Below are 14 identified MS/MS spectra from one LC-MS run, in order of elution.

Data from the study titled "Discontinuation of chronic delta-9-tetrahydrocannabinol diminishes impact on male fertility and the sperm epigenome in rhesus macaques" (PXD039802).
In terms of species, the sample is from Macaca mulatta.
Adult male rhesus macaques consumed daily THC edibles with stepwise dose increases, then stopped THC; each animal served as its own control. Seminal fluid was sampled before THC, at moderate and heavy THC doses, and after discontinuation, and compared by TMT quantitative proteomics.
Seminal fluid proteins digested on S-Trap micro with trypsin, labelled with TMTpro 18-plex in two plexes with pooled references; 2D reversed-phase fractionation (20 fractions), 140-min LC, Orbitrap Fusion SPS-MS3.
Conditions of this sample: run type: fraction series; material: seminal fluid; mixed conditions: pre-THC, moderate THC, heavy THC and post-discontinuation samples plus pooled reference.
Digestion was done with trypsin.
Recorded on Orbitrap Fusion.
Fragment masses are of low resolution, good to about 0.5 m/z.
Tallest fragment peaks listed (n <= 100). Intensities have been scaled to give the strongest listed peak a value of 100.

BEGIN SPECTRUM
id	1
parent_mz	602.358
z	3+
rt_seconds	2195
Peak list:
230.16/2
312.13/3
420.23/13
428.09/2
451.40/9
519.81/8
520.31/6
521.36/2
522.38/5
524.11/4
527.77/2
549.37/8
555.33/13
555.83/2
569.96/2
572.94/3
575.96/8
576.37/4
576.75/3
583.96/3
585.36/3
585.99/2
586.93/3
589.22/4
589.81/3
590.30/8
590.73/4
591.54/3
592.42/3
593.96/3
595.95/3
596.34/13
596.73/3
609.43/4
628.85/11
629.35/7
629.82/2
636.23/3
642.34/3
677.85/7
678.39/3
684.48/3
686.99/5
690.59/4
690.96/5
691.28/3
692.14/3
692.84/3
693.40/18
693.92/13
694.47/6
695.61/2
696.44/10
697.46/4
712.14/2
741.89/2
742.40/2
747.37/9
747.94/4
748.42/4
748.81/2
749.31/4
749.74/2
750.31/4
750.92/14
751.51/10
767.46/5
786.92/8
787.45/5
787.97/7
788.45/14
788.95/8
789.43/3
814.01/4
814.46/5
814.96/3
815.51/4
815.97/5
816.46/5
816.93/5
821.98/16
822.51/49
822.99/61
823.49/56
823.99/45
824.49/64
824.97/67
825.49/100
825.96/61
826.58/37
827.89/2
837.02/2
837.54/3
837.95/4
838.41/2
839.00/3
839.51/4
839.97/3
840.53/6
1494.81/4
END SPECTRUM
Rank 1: [TMTpro]-DEGK[TMTpro]ASSAK[TMTpro]
How sure: good, 90%
Bonds covered: 7 of 8 | Residues whose order the peaks leave open: G3-K4
Annotated peaks: 420.23 b1; 451.40 y1; 519.81 b4++; 522.38 y2; 549.37 b2; 555.33 b5++; 596.34 precursor-H2O+++; 609.43 y3; 628.85 y7++; 693.40 y8++; 696.44 y4; 697.46 y4 isotope; 767.46 y5

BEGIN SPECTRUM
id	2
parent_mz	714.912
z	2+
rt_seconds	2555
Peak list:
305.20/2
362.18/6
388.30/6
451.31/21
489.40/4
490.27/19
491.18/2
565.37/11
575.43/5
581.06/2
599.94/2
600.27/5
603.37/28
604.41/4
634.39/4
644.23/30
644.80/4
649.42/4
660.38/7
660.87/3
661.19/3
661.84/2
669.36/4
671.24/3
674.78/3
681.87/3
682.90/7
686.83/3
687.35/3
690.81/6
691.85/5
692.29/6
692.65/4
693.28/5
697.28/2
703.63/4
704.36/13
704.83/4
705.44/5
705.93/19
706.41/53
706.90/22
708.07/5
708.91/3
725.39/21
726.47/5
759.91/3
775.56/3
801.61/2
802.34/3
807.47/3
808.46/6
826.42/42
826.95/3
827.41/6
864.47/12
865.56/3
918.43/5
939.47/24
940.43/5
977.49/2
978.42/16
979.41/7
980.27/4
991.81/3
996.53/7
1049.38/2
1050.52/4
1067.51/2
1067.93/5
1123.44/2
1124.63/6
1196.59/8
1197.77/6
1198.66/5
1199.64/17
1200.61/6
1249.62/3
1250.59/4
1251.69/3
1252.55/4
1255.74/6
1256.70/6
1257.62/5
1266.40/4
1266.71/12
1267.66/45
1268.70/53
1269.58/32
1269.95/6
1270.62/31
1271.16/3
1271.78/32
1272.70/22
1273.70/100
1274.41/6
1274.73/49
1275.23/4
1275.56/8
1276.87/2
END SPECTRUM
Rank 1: [TMTpro]-GQLTC[Carbamidomethyl]NK[TMTpro]
How sure: firm, 99%
Bonds covered: 6 of 6 | Residues whose order the peaks leave open: none
Annotated peaks: 362.18 b1; 451.31 y1; 490.27 b2; 491.18 b2 isotope; 565.37 y2; 575.43 a3; 603.37 b3; 604.41 b3 isotope; 687.35 b4-NH3; 704.36 b4; 705.93 precursor-H2O++; 725.39 y3; 726.47 y3 isotope; 808.46 y4-H2O; 826.42 y4; 864.47 b5; 865.56 b5 isotope; 939.47 y5; 940.43 y5 isotope; 978.42 b6; 979.41 b6 isotope; 1050.52 y6-NH3; 1067.51 y6

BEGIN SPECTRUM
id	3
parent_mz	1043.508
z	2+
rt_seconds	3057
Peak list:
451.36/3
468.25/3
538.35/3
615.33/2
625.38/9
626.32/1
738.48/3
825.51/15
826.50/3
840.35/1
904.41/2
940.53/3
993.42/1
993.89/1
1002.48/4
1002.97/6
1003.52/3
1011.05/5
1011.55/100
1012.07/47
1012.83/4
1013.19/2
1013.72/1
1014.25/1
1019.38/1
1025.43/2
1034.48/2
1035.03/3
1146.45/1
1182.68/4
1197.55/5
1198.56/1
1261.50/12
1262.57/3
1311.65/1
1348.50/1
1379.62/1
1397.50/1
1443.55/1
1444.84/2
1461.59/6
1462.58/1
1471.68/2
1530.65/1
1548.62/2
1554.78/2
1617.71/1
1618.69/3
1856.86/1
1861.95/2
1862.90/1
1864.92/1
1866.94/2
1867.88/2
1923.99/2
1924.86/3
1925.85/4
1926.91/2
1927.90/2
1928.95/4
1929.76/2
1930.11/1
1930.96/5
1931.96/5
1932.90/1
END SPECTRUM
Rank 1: [TMTpro]-YM[Oxidation]C[Carbamidomethyl]ENQDSISSK[TMTpro]
How sure: firm, 99%
Bonds covered: 9 of 11 | Residues whose order the peaks leave open: C3-E4, N5-Q6
Annotated peaks: 451.36 y1; 468.25 b1; 538.35 y2; 615.33 b2; 625.38 y3; 626.32 y3 isotope; 738.48 y4; 825.51 y5; 826.50 y5 isotope; 904.41 b4; 940.53 y6; 1034.48 precursor-H2O++; 1146.45 b6; 1182.68 y8; 1261.50 b7; 1262.57 b7 isotope; 1348.50 b8; 1461.59 b9; 1462.58 b9 isotope; 1548.62 b10; 1617.71 b11-H2O

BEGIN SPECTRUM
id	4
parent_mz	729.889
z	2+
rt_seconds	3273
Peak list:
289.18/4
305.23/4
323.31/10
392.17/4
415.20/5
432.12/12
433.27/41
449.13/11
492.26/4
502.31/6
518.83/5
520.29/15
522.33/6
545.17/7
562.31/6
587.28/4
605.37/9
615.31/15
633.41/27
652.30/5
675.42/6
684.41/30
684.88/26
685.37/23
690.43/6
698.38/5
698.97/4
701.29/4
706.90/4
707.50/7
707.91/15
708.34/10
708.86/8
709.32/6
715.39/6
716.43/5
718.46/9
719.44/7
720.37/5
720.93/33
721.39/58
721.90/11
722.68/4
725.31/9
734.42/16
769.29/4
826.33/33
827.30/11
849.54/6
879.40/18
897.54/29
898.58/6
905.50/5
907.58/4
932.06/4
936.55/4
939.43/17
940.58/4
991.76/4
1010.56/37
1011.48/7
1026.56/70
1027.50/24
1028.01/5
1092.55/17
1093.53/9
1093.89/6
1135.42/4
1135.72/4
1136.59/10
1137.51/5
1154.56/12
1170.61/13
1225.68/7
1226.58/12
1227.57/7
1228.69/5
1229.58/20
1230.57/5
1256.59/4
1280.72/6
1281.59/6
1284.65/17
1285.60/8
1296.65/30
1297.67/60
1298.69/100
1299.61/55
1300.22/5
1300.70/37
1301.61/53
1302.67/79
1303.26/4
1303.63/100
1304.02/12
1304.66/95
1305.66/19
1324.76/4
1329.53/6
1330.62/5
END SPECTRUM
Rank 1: [TMTpro]-QSITYLC[Carbamidomethyl]NR
How sure: firm, 99%
Bonds covered: 8 of 8 | Residues whose order the peaks leave open: none
Annotated peaks: 289.18 y2; 432.12 y3-NH3; 433.27 b1; 449.13 y3; 492.26 a2; 502.31 b2-H2O; 520.29 b2; 545.17 y4-NH3; 562.31 y4; 605.37 a3; 615.31 b3-H2O; 633.41 b3; 708.34 y5-NH3; 720.93 precursor-H2O++; 725.31 y5; 734.42 b4; 826.33 y6; 827.30 y6 isotope; 879.40 b5-H2O; 897.54 b5; 898.58 b5 isotope; 939.43 y7; 940.58 y7 isotope; 1010.56 b6; 1011.48 b6 isotope; 1026.56 y8; 1027.50 y8 isotope; 1170.61 b7; 1284.65 b8; 1285.60 b8 isotope

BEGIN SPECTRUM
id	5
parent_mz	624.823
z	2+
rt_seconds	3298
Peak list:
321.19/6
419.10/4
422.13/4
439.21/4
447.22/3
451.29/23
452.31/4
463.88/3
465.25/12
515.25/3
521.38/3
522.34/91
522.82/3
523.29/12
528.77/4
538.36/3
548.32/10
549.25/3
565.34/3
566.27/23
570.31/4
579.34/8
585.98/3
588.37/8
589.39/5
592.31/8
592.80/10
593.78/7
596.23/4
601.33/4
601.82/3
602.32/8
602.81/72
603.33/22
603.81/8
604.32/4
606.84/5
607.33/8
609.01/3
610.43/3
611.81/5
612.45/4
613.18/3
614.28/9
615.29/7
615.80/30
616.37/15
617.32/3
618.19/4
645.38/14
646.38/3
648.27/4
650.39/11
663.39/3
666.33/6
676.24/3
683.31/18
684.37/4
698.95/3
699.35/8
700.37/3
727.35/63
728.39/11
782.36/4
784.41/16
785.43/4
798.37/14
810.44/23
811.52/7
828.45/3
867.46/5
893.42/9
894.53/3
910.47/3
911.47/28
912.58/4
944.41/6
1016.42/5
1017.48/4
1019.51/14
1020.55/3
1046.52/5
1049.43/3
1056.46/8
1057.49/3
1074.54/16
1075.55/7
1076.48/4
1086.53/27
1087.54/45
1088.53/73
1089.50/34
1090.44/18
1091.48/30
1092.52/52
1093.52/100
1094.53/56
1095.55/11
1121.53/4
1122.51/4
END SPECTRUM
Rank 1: [TMTpro]-C[Carbamidomethyl]TPFTYR
How sure: good, 90%
Bonds covered: 6 of 6 | Residues whose order the peaks leave open: none
Annotated peaks: 321.19 y2-NH3; 439.21 y3; 465.25 b1; 538.36 a2; 548.32 b2-H2O; 549.25 b2-H2O isotope; 566.27 b2; 615.80 precursor-H2O++; 645.38 b3-H2O; 646.38 b3-H2O isotope; 663.39 b3; 666.33 y5-NH3; 683.31 y5; 684.37 y5 isotope; 784.41 y6; 785.43 y6 isotope; 810.44 b4; 811.52 b4 isotope; 893.42 b5-H2O; 894.53 b5-H2O isotope; 911.47 b5; 912.58 b5 isotope; 1056.46 b6-H2O; 1057.49 b6-H2O isotope; 1074.54 b6; 1075.55 b6 isotope

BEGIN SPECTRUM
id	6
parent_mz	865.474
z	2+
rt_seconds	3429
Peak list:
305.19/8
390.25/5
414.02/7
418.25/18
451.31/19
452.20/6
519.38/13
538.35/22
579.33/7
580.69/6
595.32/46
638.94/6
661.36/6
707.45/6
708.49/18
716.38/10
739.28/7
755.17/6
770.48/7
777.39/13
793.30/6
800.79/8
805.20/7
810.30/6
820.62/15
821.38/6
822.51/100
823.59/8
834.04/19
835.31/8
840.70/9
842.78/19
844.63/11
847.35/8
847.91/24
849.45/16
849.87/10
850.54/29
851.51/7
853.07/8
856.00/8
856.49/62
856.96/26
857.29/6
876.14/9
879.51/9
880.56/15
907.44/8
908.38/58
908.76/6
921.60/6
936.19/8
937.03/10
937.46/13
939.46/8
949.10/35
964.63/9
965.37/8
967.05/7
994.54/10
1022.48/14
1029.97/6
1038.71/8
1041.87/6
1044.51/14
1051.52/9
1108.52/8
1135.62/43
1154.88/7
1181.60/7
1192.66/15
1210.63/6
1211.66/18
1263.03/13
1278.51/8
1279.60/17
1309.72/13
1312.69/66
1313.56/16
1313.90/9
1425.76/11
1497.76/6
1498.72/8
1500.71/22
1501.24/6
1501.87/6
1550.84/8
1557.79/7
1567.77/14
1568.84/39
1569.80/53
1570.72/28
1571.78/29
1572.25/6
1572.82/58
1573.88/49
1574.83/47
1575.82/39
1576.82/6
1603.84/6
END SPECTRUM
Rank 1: [TMTpro]-ITC[Carbamidomethyl]GGDNIGSK[TMTpro]
How sure: firm, 98%
Bonds covered: 10 of 10 | Residues whose order the peaks leave open: none
Annotated peaks: 390.25 a1; 418.25 b1; 451.31 y1; 452.20 y1 isotope; 519.38 b2; 538.35 y2; 595.32 y3; 661.36 b3-H2O; 708.49 y4; 793.30 b5; 822.51 y5; 823.59 y5 isotope; 856.49 precursor-H2O++; 908.38 b6; 937.46 y6; 994.54 y7; 1022.48 b7; 1051.52 y8; 1135.62 b8; 1192.66 b9; 1211.66 y9; 1279.60 b10; 1312.69 y10; 1313.56 y10 isotope

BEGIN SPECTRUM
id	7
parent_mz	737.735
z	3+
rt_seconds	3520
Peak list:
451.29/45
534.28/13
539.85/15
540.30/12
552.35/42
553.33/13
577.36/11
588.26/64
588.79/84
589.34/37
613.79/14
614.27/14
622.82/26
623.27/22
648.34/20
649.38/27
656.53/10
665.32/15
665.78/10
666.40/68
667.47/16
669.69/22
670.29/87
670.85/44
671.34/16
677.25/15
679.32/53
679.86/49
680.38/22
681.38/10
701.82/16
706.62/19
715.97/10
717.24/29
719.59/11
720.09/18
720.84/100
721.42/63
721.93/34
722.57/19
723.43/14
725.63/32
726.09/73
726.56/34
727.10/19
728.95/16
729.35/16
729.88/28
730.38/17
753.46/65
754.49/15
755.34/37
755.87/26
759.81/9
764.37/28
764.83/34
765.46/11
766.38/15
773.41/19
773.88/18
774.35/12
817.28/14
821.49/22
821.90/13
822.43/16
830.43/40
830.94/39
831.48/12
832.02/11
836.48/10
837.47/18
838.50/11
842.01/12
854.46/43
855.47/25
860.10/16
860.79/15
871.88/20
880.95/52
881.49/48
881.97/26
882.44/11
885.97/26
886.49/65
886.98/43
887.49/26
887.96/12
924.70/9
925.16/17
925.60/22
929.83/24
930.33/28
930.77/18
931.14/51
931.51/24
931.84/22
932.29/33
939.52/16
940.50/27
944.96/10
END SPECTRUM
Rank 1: [TMTpro]-HGIIEEC[Carbamidomethyl]TLTSNTK[TMTpro]
How sure: firm, 99%
Bonds covered: 5 of 13 | Residues whose order the peaks leave open: H1-T8, L9-T10
Annotated peaks: 451.29 y1; 552.35 y2; 553.33 y2 isotope; 622.82 b8++; 666.40 y3; 667.47 y3 isotope; 679.32 y9++ or b9++; 729.88 b10++; 753.46 y4; 754.49 y4 isotope; 773.41 b11++; 830.43 b12++; 836.48 b5-H2O or y5-H2O; 854.46 y5 or b5; 880.95 b13++

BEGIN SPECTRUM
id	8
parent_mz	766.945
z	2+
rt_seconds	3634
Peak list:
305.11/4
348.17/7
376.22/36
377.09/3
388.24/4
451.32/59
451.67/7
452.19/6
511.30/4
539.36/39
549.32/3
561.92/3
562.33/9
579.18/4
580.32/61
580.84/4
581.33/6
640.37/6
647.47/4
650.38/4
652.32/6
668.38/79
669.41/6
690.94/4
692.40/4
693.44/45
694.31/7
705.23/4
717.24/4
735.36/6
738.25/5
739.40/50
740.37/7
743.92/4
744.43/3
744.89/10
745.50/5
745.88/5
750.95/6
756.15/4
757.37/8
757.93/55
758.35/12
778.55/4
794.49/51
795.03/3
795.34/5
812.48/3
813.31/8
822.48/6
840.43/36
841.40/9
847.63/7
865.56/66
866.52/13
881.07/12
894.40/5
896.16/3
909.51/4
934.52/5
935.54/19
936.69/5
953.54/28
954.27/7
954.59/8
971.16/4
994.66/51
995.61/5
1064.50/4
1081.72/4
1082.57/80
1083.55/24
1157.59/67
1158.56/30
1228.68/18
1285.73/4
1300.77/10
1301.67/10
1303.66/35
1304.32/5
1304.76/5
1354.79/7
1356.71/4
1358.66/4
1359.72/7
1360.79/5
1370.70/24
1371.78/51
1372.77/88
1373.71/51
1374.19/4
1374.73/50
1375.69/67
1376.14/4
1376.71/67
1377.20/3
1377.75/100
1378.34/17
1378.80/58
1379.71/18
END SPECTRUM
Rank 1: [TMTpro]-AYEATLEK[TMTpro]
How sure: firm, 99%
Bonds covered: 7 of 7 | Residues whose order the peaks leave open: none
Annotated peaks: 348.17 a1; 376.22 b1; 377.09 b1 isotope; 451.32 y1; 511.30 a2; 539.36 b2; 562.33 y2-H2O; 580.32 y2; 640.37 a3; 650.38 b3-H2O; 668.38 b3; 669.41 b3 isotope; 693.44 y3; 694.31 y3 isotope; 739.40 b4; 740.37 b4 isotope; 757.93 precursor-H2O++; 794.49 y4; 812.48 a5; 822.48 b5-H2O; 840.43 b5; 841.40 b5 isotope; 865.56 y5; 866.52 y5 isotope; 935.54 b6-H2O; 936.69 b6-H2O isotope; 953.54 b6; 994.66 y6; 995.61 y6 isotope; 1064.50 b7-H2O; 1082.57 b7; 1083.55 b7 isotope; 1157.59 y7; 1158.56 y7 isotope

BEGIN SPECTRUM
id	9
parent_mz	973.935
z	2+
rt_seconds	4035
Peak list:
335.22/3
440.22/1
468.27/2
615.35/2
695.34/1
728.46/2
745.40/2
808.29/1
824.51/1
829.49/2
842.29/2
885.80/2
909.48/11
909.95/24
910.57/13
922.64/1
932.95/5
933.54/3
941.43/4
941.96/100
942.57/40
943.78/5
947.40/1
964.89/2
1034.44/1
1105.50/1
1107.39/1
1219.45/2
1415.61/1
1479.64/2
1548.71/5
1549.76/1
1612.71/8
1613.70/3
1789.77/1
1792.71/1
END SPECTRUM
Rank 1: [TMTpro]-YFLTM[Oxidation]EM[Oxidation]GSTDC[Carbamidomethyl]R
How sure: good, 90%
Bonds covered: 5 of 12 | Residues whose order the peaks leave open: M5-D11, C12-R13
Annotated peaks: 335.22 y2; 468.27 b1; 615.35 b2; 728.46 b3; 829.49 b4; 964.89 precursor-H2O++; 1612.71 b11; 1613.70 b11 isotope

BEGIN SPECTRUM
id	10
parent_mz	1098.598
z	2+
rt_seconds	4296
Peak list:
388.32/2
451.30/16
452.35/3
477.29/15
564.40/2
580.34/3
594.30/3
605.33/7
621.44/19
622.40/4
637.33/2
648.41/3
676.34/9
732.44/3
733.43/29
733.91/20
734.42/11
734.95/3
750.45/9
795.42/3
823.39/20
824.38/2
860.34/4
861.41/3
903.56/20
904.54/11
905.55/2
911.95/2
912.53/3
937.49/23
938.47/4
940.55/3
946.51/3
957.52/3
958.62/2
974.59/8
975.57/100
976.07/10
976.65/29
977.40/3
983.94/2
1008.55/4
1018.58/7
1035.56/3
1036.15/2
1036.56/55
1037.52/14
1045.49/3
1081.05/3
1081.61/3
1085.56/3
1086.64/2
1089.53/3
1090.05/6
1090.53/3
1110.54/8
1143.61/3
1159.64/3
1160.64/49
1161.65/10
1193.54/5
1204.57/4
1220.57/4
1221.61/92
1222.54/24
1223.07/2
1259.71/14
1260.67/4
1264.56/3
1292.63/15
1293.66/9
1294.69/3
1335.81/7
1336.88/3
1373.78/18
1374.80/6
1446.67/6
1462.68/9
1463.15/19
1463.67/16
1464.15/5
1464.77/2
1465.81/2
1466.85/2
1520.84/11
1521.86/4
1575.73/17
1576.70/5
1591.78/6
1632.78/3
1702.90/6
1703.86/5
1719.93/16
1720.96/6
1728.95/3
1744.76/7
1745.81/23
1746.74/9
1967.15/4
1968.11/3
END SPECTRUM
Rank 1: [TMTpro]-GDQAFNVGQPQEGLK[TMTpro]
How sure: firm, 99%
Bonds covered: 11 of 14 | Residues whose order the peaks leave open: G1-D2, G8-Q9, P10-Q11
Annotated peaks: 451.30 y1; 452.35 y1 isotope; 477.29 b2; 564.40 y2; 605.33 b3; 621.44 y3; 622.40 y3 isotope; 648.41 a4; 676.34 b4; 732.44 y4-H2O; 733.43 y4-NH3; 750.45 y4; 795.42 a5; 823.39 b5; 824.38 b5 isotope; 937.49 b6; 938.47 b6 isotope; 957.52 y6-H2O; 975.57 y6; 1008.55 a7; 1018.58 b7-H2O; 1036.56 b7; 1037.52 b7 isotope; 1085.56 y7-H2O; 1143.61 y8-NH3; 1160.64 y8; 1161.65 y8 isotope; 1204.57 b9-NH3; 1221.61 b9; 1222.54 b9 isotope; 1259.71 y9; 1260.67 y9 isotope; 1373.78 y10; 1374.80 y10 isotope; 1446.67 b11; 1520.84 y11; 1521.86 y11 isotope; 1575.73 b12; 1576.70 b12 isotope; 1591.78 y12; 1632.78 b13; 1702.90 y13-NH3; 1703.86 y13-NH3 isotope; 1719.93 y13; 1720.96 y13 isotope; 1728.95 b14-NH3; 1745.81 b14; 1746.74 b14 isotope

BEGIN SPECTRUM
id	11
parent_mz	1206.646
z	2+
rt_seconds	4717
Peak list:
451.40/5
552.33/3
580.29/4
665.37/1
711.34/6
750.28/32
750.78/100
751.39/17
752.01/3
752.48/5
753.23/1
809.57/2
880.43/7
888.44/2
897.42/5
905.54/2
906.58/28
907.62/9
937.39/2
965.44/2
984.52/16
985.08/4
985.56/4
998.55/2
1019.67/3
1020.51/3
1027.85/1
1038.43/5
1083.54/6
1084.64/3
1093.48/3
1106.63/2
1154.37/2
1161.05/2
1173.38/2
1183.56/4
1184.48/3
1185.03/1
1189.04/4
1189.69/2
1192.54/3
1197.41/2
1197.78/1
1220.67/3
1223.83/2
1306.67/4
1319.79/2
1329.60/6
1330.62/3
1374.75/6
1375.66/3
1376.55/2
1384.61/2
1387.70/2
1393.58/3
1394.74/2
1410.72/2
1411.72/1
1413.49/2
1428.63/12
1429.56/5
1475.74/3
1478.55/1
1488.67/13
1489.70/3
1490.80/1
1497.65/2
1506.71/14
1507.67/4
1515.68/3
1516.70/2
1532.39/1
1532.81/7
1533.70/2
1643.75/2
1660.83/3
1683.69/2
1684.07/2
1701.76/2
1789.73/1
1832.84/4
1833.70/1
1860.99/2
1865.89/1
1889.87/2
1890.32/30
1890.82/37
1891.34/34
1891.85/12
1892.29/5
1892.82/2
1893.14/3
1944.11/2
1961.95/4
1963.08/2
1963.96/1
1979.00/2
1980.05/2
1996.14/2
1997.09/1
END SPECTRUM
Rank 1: [TMTpro]-EIC[Carbamidomethyl]EEQVNSLPGSITK[TMTpro]
How sure: firm, 99%
Bonds covered: 9 of 15 | Residues whose order the peaks leave open: I2-Q6, P11-G12, S13-I14
Annotated peaks: 451.40 y1; 552.33 y2; 906.58 y6; 907.62 y6 isotope; 1019.67 y7; 1093.48 b6; 1192.54 b7; 1220.67 y9; 1306.67 b8; 1393.58 b9; 1394.74 b9 isotope; 1488.67 b10-H2O; 1506.71 b10; 1507.67 b10 isotope; 1660.83 b12; 1979.00 y15; 1980.05 y15 isotope

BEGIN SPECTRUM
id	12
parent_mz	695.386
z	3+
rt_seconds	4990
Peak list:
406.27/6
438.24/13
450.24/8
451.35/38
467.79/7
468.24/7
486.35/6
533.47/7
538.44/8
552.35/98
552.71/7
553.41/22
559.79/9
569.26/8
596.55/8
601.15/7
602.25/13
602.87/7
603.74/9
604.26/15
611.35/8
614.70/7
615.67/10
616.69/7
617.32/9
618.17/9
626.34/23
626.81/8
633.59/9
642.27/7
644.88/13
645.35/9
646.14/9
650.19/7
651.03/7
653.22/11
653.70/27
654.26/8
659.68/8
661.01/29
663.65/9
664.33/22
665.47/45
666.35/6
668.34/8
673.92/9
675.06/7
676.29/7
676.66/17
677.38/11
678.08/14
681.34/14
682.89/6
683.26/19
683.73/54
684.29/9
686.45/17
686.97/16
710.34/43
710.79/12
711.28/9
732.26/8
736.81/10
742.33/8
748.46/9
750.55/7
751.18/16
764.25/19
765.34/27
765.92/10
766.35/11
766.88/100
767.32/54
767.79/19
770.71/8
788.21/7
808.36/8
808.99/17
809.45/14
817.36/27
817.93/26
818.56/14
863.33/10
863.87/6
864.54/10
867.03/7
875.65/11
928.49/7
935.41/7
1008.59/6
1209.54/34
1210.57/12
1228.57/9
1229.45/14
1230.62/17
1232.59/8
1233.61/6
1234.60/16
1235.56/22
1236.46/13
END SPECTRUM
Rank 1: [TMTpro]-ELEQMC[Carbamidomethyl]NPIITK[TMTpro]
How sure: good, 90%
Bonds covered: 5 of 11 | Residues whose order the peaks leave open: E1-M5, C6-N7, P8-I9
Annotated peaks: 406.27 a1; 451.35 y1; 486.35 y6-H2O++; 552.35 y2; 665.47 y3; 666.35 y3 isotope; 710.34 b9++; 766.88 b10++; 875.65 y5; 935.41 b5; 1209.54 b7; 1210.57 b7 isotope

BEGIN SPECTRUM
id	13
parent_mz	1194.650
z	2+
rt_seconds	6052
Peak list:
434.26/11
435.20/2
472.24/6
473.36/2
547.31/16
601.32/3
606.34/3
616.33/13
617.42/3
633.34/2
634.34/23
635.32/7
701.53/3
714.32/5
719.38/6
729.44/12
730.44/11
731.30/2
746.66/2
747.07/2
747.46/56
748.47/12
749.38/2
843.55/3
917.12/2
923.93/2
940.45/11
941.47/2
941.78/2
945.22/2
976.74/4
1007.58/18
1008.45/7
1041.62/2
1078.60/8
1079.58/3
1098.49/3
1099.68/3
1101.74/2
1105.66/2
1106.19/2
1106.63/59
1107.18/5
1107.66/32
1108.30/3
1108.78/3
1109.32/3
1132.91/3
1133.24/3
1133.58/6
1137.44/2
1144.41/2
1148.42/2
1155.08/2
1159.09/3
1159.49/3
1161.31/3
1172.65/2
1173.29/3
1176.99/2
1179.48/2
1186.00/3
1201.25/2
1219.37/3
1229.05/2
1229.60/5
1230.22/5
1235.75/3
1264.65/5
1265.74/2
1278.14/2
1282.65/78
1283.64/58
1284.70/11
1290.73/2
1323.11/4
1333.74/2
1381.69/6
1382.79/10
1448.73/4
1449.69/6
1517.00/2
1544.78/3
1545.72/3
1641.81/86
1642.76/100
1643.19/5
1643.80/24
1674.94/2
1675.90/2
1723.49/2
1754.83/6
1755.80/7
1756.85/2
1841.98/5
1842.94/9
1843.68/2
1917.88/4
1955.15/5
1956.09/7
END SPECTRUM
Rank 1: [TMTpro]-ELSLPYVPSGTPELEVPTR
How sure: firm, 99%
Bonds covered: 13 of 18 | Residues whose order the peaks leave open: P8-S9, G10-T11, V16-R19
Annotated peaks: 434.26 b1; 435.20 b1 isotope; 472.24 y4; 473.36 y4 isotope; 547.31 b2; 601.32 y5; 606.34 a3; 616.33 b3-H2O; 617.42 b3-H2O isotope; 634.34 b3; 635.32 b3 isotope; 714.32 y6; 719.38 a4; 729.44 b4-H2O; 747.46 b4; 748.47 b4 isotope; 843.55 y7; 940.45 y8; 941.47 y8 isotope; 1007.58 b6; 1008.45 b6 isotope; 1078.60 a7; 1098.49 y10; 1099.68 y10 isotope; 1106.63 b7; 1264.65 y12-H2O; 1265.74 y12-H2O isotope; 1282.65 y12; 1283.64 y12 isotope; 1290.73 b9; 1381.69 y13; 1448.73 b11; 1544.78 y14; 1641.81 y15; 1642.76 y15 isotope; 1674.94 b13; 1675.90 b13 isotope; 1754.83 y16; 1755.80 y16 isotope; 1841.98 y17; 1955.15 y18

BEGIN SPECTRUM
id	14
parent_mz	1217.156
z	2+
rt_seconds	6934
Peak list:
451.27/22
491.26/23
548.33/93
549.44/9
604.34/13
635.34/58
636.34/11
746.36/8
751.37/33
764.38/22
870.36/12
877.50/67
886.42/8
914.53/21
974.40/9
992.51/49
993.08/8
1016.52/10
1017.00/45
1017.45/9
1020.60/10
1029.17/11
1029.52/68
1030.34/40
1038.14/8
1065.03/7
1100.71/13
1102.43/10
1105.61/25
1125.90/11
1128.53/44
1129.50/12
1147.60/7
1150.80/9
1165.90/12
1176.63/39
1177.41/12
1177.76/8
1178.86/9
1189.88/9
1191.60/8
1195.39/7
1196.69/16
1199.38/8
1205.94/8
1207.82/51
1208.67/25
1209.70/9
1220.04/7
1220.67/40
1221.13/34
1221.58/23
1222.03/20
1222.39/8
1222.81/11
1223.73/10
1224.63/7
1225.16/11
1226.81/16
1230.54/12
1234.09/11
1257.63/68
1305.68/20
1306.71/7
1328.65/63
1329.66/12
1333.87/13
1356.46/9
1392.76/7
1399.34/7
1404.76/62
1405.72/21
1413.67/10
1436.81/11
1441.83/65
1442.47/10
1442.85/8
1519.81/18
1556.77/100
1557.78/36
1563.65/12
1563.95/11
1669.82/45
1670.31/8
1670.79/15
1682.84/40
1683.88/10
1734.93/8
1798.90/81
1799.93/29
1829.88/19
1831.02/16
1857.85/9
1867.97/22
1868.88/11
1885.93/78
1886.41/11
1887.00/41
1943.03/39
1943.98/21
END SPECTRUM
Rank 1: [TMTpro]-ADLFYDVEALDLESPK[TMTpro]
How sure: firm, 99%
Bonds covered: 14 of 15 | Residues whose order the peaks leave open: A1-D2
Annotated peaks: 451.27 y1; 491.26 b2; 548.33 y2; 549.44 y2 isotope; 604.34 b3; 635.34 y3; 636.34 y3 isotope; 746.36 y4-H2O; 751.37 b4; 764.38 y4; 877.50 y5; 886.42 a5; 914.53 b5; 992.51 y6; 1029.52 b6; 1030.34 b6 isotope; 1105.61 y7; 1128.53 b7; 1129.50 b7 isotope; 1176.63 y8; 1207.82 precursor-H2O++; 1257.63 b8; 1305.68 y9; 1306.71 y9 isotope; 1328.65 b9; 1329.66 b9 isotope; 1404.76 y10; 1405.72 y10 isotope; 1441.83 b10; 1519.81 y11; 1556.77 b11; 1557.78 b11 isotope; 1669.82 b12; 1682.84 y12; 1683.88 y12 isotope; 1798.90 b13; 1799.93 b13 isotope; 1829.88 y13; 1831.02 y13 isotope; 1867.97 b14-H2O; 1868.88 b14-H2O isotope; 1885.93 b14; 1943.03 y14; 1943.98 y14 isotope